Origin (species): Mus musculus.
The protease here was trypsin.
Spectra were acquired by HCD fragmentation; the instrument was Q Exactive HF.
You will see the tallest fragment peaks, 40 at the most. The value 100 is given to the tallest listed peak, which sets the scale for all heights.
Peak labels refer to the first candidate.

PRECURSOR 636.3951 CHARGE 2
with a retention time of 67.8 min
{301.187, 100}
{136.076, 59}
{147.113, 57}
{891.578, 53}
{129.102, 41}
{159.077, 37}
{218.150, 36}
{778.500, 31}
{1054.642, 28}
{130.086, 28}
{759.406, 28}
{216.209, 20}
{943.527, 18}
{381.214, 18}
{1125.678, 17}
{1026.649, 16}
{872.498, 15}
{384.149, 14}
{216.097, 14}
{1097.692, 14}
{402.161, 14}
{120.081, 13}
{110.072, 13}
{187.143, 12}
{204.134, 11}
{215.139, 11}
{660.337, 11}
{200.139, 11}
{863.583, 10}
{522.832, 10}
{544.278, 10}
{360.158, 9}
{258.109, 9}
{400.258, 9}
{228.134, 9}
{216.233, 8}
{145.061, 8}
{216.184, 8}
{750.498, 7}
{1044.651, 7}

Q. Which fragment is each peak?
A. y1+ +K = 147.113, y2+ +A = 218.150, y3+ +Y = 381.214, y9+ = 1044.651, y9++ = 522.832, b2+ +LN = 228.134, b7+ = 778.500, b8+ +L = 891.578, b9+ +Y = 1054.642, b10+ +A = 1125.678, y1-H2O+ = 129.102, y1-NH3+ = 130.086, a2+ = 200.139, a7+ = 750.498, a8+ = 863.583, a9+ = 1026.649, imm. Y = 136.076

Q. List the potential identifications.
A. LNPRLAILYAK, 99%

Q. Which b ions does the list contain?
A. b2, b7, b8, b9 and b10.

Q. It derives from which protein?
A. Hsc70-interacting protein (St13, Q99L47), residues 142 to 152.

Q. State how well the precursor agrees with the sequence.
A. The calculated m/z comes out at 636.3953, for an error of -0.4 ppm.

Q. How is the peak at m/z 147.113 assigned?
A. The peak at m/z 147.113 comes from y1+, that is, the last residue (K), charge 1+.